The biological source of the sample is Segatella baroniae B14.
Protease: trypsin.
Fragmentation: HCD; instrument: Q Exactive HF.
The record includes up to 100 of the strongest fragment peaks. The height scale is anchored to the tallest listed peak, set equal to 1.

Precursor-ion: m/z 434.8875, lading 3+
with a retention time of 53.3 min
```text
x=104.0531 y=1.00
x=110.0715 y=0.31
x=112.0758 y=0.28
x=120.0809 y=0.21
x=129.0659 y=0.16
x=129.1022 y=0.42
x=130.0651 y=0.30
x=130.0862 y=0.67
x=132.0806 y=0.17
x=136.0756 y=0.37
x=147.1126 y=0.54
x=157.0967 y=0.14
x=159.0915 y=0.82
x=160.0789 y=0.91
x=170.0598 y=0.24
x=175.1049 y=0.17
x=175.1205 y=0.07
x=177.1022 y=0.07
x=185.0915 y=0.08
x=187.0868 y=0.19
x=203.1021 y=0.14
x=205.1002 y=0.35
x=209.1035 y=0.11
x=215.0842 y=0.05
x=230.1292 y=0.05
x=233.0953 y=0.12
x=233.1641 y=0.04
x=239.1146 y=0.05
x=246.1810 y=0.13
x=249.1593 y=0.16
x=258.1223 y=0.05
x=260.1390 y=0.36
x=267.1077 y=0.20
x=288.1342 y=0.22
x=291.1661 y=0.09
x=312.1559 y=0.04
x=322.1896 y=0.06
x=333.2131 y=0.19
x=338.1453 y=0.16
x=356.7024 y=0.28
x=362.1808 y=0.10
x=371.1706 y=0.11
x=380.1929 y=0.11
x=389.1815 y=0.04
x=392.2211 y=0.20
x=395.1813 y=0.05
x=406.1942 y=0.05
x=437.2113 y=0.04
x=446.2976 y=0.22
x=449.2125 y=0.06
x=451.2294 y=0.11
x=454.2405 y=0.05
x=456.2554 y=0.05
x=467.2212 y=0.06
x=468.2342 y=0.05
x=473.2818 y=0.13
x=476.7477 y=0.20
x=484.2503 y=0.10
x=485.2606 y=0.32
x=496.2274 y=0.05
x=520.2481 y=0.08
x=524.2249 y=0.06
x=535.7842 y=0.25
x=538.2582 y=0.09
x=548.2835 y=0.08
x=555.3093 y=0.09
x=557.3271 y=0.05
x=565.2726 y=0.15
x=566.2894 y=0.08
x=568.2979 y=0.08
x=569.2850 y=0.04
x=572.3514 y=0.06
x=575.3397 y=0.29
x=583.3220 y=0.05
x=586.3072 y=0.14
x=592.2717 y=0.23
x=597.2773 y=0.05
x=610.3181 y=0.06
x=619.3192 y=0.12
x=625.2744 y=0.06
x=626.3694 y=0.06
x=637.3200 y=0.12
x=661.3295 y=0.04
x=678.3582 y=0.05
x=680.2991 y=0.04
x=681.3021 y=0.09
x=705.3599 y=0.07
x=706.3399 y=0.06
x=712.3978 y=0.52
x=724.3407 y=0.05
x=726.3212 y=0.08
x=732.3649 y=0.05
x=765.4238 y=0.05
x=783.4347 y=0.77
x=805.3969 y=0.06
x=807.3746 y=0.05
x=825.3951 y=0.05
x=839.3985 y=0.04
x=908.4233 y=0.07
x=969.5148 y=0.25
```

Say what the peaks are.
147.1126 [y_1+ +K]; 246.1810 [y_2+ +V]; 333.2131 [y_3+ +S]; 446.2976 [y_4+ +L]; 575.3397 [y_5+ +E]; 712.3978 [y_6+ +H]; 356.7024 [y_6++]; 783.4347 [y_7+ +A]; 392.2211 [y_7++]; 969.5148 [y_8+ +W]; 485.2606 [y_8++]; 535.7842 [y_9++ +T]; 586.3072 [y_10++ +T]; 233.0953 [b_2+ +MT]; 129.1022 [y_1-H2O+]; 130.0862 [y_1-NH3+]; 557.3271 [y_5-H2O+]; 765.4238 [y_7-H2O+]; 476.7477 [y_8-NH3++]; 215.0842 [b_2-H2O+]; 205.1002 [a_2+]; 185.0915 [TT-H2O internal]; 203.1021 [TT internal]; 209.1035 [AH internal]; 230.1292 [WA-CO internal]; 239.1146 [HE-CO internal]; 258.1223 [WA internal]; 260.1390 [TW-CO internal]; 267.1077 [HE internal]; 288.1342 [TW internal]; 338.1453 [AHE internal]; 362.1808 [HEL-H2O internal]; 371.1706 [TTW-H2O internal]; 380.1929 [HEL internal]; 389.1815 [TTW internal]; 395.1813 [WAH internal]; 451.2294 [AHEL internal]; 467.2212 [HELS internal]; 496.2274 [TWAH internal]; 524.2249 [WAHE internal]; 104.0531 [Imm-M]; 110.0715 [Imm-H]; 159.0915 [Imm-W]

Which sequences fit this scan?
MTTWAHELSVK (0.99)